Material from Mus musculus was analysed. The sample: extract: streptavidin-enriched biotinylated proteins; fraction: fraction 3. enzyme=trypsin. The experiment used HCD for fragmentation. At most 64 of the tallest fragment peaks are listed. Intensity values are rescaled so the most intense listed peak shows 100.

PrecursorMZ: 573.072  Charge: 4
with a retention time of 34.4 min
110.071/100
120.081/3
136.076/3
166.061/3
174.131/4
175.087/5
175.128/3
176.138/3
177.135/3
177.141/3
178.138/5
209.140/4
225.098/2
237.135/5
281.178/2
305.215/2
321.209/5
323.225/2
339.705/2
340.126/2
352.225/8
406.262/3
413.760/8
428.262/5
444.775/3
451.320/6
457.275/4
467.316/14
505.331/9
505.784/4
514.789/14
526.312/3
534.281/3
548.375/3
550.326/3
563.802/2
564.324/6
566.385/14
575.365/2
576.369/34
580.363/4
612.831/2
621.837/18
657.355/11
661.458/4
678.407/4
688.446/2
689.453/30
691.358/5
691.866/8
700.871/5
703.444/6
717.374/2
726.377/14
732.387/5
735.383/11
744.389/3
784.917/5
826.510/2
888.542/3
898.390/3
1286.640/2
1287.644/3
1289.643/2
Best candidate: unknown